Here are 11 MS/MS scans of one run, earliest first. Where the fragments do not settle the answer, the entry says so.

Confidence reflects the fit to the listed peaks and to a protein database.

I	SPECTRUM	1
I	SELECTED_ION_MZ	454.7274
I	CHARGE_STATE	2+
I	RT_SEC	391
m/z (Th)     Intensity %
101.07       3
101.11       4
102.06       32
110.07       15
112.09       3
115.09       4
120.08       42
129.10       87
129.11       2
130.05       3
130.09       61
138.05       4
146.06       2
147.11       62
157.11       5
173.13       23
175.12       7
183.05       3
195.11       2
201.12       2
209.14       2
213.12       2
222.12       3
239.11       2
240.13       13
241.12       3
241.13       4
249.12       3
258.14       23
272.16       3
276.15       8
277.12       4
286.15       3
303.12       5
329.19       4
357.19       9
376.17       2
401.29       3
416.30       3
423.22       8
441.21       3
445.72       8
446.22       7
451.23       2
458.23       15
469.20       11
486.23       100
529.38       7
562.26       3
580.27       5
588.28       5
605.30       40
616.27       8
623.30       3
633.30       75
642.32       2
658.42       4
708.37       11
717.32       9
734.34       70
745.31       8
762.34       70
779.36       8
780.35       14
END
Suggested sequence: REAEFQ(deam)K
Certainty: 0.99
Next best: none in contention
Ions assigned: y1 = 147.11; y2 = 276.15; y3 = 423.22; y5 = 623.30; b2 = 286.15; b3 = 357.19; b4 = 486.23; b5 = 633.30; b6 = 762.34; y1-H2O = 129.10; y1-NH3 = 130.09; y2-H2O = 258.14; b4-NH3 = 469.20; b5-NH3 = 616.27; b6-NH3 = 745.31; a3 = 329.19; a4 = 458.23; a5 = 605.30; a6 = 734.34; prec-H2O++ = 445.72; prec-NH3++ = 446.22; int. EF-CO = 249.12; int. EF = 277.12; imm. K = 101.11; imm. E = 102.06; imm. R-NH3 = 112.09; imm. F = 120.08

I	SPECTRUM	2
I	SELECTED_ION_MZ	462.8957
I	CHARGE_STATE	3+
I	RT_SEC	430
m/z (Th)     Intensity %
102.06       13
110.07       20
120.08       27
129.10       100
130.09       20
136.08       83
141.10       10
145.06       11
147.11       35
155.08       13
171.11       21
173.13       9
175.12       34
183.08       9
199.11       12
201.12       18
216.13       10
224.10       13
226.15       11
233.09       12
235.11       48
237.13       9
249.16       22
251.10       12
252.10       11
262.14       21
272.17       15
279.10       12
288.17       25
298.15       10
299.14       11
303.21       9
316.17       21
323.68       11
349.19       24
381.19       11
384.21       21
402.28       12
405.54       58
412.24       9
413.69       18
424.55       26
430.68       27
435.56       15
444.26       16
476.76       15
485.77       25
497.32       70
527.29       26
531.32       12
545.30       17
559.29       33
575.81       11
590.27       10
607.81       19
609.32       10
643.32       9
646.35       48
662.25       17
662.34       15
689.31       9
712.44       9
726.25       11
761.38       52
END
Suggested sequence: DGPM(ox)EESKPKPR
Certainty: 0.99
Next best: none in contention
Ions assigned: y1 = 175.12; y2 = 272.17; y4 = 497.32; y4++ = 249.16; y6 = 712.44; y8++ = 485.77; y9++ = 559.29; y10++ = 607.81; y10+++ = 405.54; y11+++ = 424.55; y7-H2O++ = 412.24; y8-H2O++ = 476.76; y9-CH4SO++ = 527.29; y10-CH4SO++ = 575.81; b3-H2O = 252.10; a2 = 145.06; imm. E = 102.06

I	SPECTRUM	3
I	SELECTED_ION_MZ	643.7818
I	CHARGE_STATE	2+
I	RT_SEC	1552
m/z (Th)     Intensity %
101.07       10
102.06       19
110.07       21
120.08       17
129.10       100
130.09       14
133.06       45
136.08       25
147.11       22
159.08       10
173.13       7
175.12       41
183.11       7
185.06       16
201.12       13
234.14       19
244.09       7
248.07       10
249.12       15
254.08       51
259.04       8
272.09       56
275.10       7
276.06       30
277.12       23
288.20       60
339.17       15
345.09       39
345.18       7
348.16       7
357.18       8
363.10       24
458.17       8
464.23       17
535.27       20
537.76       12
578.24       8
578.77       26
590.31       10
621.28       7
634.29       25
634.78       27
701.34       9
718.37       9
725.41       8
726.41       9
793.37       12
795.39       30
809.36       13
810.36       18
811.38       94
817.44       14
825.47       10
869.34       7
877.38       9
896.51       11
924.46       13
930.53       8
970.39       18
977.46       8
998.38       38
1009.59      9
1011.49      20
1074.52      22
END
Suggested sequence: DC(cam)SLP(ox)YATESK
Certainty: 0.75
Next best: none in contention
Ions assigned: y1 = 147.11; y2 = 234.14; y4 = 464.23; y5 = 535.27; y7 = 811.38; y8 = 924.46; y9 = 1011.49; b2 = 276.06; b3 = 363.10; y1-H2O = 129.10; y1-NH3 = 130.09; y3-H2O = 345.18; y7-H2O = 793.37; b3-H2O = 345.09; b4-H2O = 458.17; a2 = 248.07; int. P(ox)YA = 348.16; int. P(ox)YATE = 578.24; imm. E = 102.06; imm. Y = 136.08

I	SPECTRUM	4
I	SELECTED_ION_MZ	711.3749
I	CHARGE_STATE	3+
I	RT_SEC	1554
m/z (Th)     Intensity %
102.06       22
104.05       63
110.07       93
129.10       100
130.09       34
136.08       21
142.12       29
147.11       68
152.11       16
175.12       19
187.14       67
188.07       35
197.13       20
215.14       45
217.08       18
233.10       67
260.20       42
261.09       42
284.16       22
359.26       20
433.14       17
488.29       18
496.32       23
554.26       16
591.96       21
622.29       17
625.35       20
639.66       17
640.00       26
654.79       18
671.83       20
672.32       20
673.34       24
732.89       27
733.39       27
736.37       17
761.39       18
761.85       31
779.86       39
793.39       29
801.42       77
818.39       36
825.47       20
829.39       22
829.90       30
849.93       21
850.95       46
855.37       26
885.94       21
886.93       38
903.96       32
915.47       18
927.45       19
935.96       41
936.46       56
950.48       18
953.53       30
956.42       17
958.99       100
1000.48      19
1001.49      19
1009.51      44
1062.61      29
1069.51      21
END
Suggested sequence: LTSEVHMRDPNNQLHVIK with an M+1 precursor
Certainty: 0.99
Next best: none in contention
Ions assigned: y1 = 147.11; y2 = 260.20; y3 = 359.26; y4 = 496.32; y9 = 1062.61; y12++ = 732.89; y13++ = 801.42; y14++ = 850.95; y15++ = 915.47; y16++ = 958.99; y16+++ = 639.66; y17++ = 1009.51; y17+++ = 673.34; b2 = 215.14; b9 = 1069.51; b13++ = 761.85; b14++ = 818.39; b15++ = 886.93; b16++ = 936.46; y1-H2O = 129.10; y1-NH3 = 130.09; y16-NH3++ = 950.48; b2-H2O = 197.13; b3-H2O = 284.16; b16-H2O++ = 927.45; a2 = 187.14; int. SE = 217.08; imm. E = 102.06; imm. M = 104.05; imm. H = 110.07; y16+++ M+1 = 640.00; y12++ M+1 = 733.39

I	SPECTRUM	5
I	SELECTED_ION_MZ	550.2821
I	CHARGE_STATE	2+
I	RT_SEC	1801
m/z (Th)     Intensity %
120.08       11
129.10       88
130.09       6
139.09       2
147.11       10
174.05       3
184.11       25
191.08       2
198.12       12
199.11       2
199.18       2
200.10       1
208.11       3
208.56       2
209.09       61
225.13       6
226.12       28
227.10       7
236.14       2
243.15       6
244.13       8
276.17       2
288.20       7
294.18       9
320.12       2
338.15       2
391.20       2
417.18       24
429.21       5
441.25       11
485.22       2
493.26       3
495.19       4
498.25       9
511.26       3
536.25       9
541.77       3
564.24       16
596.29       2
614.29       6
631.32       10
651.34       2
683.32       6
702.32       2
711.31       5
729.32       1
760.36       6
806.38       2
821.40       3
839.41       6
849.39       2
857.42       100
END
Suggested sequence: NKPEW(kyn)FFK
Certainty: 0.90
Next best: none in contention
Ions assigned: y1 = 147.11; y2 = 294.18; y3 = 441.25; y4 = 631.32; y5 = 760.36; y6 = 857.42; y6++ = 429.21; y7++ = 493.26; b2 = 243.15; b6 = 806.38; y1-H2O = 129.10; y1-NH3 = 130.09; y2-H2O = 276.17; y4-NH3 = 614.29; y6-H2O = 839.41; b2-H2O = 225.13; b2-NH3 = 226.12; prec-NH3++ = 541.77; int. PE-CO = 199.11; int. PE-H2O = 209.09; int. PE = 227.10; int. EW(kyn) = 320.12; int. W(kyn)F = 338.15; int. PEW(kyn) = 417.18; int. W(kyn)FF = 485.22; int. PEW(kyn)F = 564.24; int. PEW(kyn)FF = 711.31; imm. F = 120.08

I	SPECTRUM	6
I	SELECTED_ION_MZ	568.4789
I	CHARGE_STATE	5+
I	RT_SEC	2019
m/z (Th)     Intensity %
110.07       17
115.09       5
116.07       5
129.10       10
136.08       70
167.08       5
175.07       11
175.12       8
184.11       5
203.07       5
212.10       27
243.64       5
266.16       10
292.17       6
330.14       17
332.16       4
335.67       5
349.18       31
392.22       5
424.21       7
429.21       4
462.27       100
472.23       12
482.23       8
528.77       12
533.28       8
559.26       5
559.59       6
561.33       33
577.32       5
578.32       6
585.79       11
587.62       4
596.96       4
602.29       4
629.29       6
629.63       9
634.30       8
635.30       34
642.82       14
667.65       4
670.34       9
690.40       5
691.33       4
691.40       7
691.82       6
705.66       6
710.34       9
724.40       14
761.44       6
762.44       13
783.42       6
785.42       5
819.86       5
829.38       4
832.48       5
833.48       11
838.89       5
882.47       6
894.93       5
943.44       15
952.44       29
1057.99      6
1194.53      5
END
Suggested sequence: HKTDLN(deam)HENLKGGDDLDPNYVLSSR
Certainty: 0.95
Next best: none in contention
Ions assigned: y1 = 175.12; y3 = 349.18; y4 = 462.27; y5 = 561.33; y6 = 724.40; b2 = 266.16; b3++ = 184.11; b4 = 482.23; b6 = 710.34; b7++ = 424.21; b10++ = 602.29; b15+++ = 559.26; b16++ = 894.93; b16+++ = 596.96; b17++ = 952.44; b17+++ = 635.30; b18+++ = 667.65; b19++ = 1057.99; b19+++ = 705.66; y3-NH3 = 332.16; b15-H2O++ = 829.38; b17-H2O++ = 943.44; int. SS = 175.07; int. PN = 212.10; imm. H = 110.07; imm. Y = 136.08; b15+++ M+1 = 559.59

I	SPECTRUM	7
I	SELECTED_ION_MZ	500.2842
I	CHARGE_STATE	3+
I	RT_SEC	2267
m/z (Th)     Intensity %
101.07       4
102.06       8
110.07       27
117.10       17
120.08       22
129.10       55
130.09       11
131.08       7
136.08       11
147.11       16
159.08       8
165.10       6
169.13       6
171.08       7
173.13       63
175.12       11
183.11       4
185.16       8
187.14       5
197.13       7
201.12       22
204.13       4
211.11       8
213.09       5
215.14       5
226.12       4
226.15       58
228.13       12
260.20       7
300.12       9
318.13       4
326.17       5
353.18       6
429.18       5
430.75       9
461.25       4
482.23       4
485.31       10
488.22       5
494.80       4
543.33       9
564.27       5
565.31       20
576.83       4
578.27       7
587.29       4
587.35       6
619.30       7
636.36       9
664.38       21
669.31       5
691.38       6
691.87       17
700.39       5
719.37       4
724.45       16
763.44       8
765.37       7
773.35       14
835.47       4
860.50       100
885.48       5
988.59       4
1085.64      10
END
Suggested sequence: VQGEPKPVVSW(kyn)LR
Certainty: 0.85
Next best: none in contention
Ions assigned: y1 = 175.12; y4 = 565.31; y5 = 664.38; y6 = 763.44; y7 = 860.50; y7++ = 430.75; y8 = 988.59; y8++ = 494.80; y9 = 1085.64; y9++ = 543.33; y11++ = 636.36; y12++ = 700.39; b2 = 228.13; y3-NH3 = 461.25; y12-H2O++ = 691.38; y12-NH3++ = 691.87; b2-NH3 = 211.11; b7-NH3 = 719.37; imm. Q = 101.07; imm. E = 102.06

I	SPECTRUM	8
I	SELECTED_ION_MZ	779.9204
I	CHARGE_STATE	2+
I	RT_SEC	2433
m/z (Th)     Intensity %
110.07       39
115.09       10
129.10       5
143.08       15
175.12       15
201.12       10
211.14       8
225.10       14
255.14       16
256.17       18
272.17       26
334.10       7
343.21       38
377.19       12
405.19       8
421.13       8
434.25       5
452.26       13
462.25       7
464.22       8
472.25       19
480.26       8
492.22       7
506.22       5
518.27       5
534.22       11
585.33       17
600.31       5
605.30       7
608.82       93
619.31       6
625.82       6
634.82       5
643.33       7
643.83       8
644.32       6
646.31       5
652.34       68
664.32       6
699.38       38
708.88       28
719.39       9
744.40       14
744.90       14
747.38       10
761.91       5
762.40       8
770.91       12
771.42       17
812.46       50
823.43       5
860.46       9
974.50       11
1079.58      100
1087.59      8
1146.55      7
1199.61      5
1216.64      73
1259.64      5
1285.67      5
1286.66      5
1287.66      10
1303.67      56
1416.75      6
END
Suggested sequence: AALSHD(-h2o)GILNLEAPR
Certainty: 0.85
Next best: none in contention
Ions assigned: y1 = 175.12; y2 = 272.17; y3 = 343.21; y4 = 472.25; y5 = 585.33; y6 = 699.38; y7 = 812.46; y10 = 1079.58; y12 = 1303.67; y12++ = 652.34; y13 = 1416.75; y13++ = 708.88; y14++ = 744.40; b2 = 143.08; b3 = 256.17; b5 = 480.26; b8 = 747.38; b9 = 860.46; b10 = 974.50; b11 = 1087.59; b12 = 1216.64; b12++ = 608.82; b13 = 1287.66; y2-NH3 = 255.14; y12-H2O = 1285.67; y12-H2O++ = 643.33; y12-NH3++ = 643.83; b5-H2O = 462.25; b12-NH3 = 1199.61; a2 = 115.09; a5 = 452.26; prec-H2O++ = 770.91; int. LS = 201.12; int. SH = 225.10; int. HD(-h2o)GI = 405.19; imm. H = 110.07; y14++ M+1 = 744.90; prec-H2O++ M+1 = 771.42; y12-H2O M+1 = 1286.66

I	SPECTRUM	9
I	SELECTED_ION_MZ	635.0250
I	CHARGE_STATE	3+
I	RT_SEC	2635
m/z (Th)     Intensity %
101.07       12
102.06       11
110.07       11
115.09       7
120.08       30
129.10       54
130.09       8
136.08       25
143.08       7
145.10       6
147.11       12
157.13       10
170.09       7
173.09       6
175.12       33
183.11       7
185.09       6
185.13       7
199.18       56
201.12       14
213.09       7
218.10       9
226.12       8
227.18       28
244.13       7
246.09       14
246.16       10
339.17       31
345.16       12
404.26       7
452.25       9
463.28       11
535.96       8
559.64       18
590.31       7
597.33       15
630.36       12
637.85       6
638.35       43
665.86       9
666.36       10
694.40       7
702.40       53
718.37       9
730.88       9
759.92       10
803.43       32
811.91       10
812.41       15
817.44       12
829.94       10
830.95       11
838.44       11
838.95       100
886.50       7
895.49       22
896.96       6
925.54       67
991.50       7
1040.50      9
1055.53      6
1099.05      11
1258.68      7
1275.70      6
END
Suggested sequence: ILASDKP(ox)YILAEELRR
Certainty: 0.65
Next best: none in contention
Ions assigned: y1 = 175.12; y10 = 1275.70; y10++ = 638.35; y12++ = 759.92; y13++ = 803.43; y13+++ = 535.96; y14++ = 838.95; y14+++ = 559.64; y15++ = 895.49; y15+++ = 597.33; b2 = 227.18; y10-NH3 = 1258.68; y14-H2O++ = 829.94; a2 = 199.18; int. LA-CO = 157.13; int. LA = 185.13; int. DK = 244.13; imm. E = 102.06; imm. Y = 136.08

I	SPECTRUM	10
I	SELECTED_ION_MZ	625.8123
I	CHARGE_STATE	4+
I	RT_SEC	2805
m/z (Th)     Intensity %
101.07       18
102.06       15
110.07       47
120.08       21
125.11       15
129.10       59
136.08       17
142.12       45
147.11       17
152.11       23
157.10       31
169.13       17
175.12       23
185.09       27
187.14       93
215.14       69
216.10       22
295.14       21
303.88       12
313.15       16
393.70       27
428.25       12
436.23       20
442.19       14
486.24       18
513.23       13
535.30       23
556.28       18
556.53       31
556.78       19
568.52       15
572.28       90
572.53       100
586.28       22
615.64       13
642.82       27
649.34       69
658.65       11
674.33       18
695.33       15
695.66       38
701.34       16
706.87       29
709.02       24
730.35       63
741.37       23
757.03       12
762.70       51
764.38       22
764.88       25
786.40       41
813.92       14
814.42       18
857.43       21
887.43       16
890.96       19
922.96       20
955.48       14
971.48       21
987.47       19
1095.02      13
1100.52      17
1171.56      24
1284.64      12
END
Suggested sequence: LTPSQEAM(ox)VDKLAENAHNVW(kyn)AR
Certainty: 0.90
Next best: none in contention
Ions assigned: y1 = 175.12; y3 = 436.23; y4 = 535.30; y5 = 649.34; y6 = 786.40; y6++ = 393.70; y7 = 857.43; y8 = 971.48; y8++ = 486.24; y9 = 1100.52; y10 = 1171.56; y10++ = 586.28; y11 = 1284.64; y11++ = 642.82; y12++ = 706.87; y13++ = 764.38; y14++ = 813.92; y15++ = 887.43; y16++ = 922.96; y16+++ = 615.64; y17++ = 987.47; y17+++ = 658.65; y18+++ = 701.34; y19++ = 1095.02; y19+++ = 730.35; y20+++ = 762.70; y20++++ = 572.28; b2 = 215.14; y16-CH4SO++ = 890.96; y17-CH4SO++ = 955.48; a2 = 187.14; int. PS-CO = 157.10; int. PS = 185.09; int. SQ = 216.10; int. PSQ-H2O = 295.14; int. PSQ = 313.15; int. DKLA = 428.25; int. PSQE = 442.19; int. PSQEA = 513.23; imm. Q = 101.07; imm. E = 102.06; imm. H = 110.07; y20++++ M+1 = 572.53; y13++ M+1 = 764.88; y14++ M+1 = 814.42

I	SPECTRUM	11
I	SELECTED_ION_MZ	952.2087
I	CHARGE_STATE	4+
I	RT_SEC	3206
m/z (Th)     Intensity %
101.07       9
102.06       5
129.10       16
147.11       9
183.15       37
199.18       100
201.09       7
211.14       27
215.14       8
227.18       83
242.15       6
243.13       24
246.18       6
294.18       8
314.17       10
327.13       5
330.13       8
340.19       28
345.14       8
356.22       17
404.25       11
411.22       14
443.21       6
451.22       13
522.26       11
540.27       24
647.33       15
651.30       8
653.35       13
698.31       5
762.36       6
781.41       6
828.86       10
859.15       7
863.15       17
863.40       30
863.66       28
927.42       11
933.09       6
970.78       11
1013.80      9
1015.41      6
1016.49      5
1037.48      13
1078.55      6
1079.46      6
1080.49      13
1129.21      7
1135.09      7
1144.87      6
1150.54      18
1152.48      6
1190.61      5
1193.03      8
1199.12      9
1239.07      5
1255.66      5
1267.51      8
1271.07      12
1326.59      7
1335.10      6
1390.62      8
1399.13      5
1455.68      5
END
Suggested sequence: LLEPLEAEIQQGVNLKEEDFNKDM(ox)NEDNEGTVK with an M+1 precursor
Certainty: 0.99
Next best: none in contention
Ions assigned: y1 = 147.11; y2 = 246.18; y4 = 404.25; y6 = 647.33; y7 = 762.36; y10 = 1152.48; y11 = 1267.51; y12++ = 698.31; y14++ = 828.86; y17++ = 1015.41; y18++ = 1079.46; y20++ = 1193.03; y22++ = 1271.07; y23++ = 1335.10; y24++ = 1399.13; y24+++ = 933.09; y25++ = 1455.68; y25+++ = 970.78; y26+++ = 1013.80; y27+++ = 1037.48; y28+++ = 1080.49; y30+++ = 1150.54; y30++++ = 863.15; b2 = 227.18; b3 = 356.22; y1-H2O = 129.10; y22-CH4SO++ = 1239.07; y23-NH3++ = 1326.59; y24-NH3++ = 1390.62; a2 = 199.18; int. PL-CO = 183.15; int. EA = 201.09; int. PL = 211.14; int. LE-CO = 215.14; int. IQ = 242.15; int. LE = 243.13; int. LEA = 314.17; int. EAE = 330.13; int. LEP = 340.19; int. PLEA = 411.22; int. LEAE = 443.21; int. PLEAE = 540.27; int. PLEAEI = 653.35; imm. Q = 101.07; imm. E = 102.06; y30++++ M+1 = 863.40; y30++++ M+2 = 863.66

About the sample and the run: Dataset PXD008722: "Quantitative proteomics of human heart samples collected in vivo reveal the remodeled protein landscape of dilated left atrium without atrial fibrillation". Sample source (organism): Homo sapiens. Sample details: material: right atrium biopsy; clinical group: mitral valve regurgitation; fraction: 4. Cleavage enzyme: trypsin. Note that the data were acquired on Q Exactive with HCD fragmentation.